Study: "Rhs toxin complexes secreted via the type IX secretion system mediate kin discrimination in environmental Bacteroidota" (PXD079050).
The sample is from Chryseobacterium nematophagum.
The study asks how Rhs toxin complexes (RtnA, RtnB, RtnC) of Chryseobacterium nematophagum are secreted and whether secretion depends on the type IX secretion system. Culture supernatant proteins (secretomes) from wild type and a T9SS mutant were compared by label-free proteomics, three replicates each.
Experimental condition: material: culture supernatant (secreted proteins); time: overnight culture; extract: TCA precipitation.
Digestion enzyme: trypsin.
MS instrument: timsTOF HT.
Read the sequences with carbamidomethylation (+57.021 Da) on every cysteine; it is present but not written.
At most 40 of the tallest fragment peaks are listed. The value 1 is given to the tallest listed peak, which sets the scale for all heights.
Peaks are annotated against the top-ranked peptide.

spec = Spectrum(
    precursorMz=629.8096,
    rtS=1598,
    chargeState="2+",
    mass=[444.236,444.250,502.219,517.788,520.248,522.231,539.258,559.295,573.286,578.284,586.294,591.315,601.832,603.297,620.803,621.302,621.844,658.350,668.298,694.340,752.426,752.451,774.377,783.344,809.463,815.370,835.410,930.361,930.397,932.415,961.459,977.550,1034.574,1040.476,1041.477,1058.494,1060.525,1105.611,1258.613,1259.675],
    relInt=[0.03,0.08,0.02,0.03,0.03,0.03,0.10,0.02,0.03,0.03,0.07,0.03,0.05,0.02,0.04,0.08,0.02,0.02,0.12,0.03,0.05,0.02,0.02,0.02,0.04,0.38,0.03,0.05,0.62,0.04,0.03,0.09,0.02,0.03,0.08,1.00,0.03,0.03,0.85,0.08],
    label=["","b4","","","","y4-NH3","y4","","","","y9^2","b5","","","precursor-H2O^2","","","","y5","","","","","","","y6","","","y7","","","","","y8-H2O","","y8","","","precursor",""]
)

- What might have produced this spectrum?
  SIKDFENSYR
Conf.: confident

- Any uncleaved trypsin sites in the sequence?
  Missed sites: 1, after K3.

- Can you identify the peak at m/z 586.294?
  The annotation at m/z 586.294 is y9^2, which stands for the last 9 residues (IKDFENSYR), charge 2+.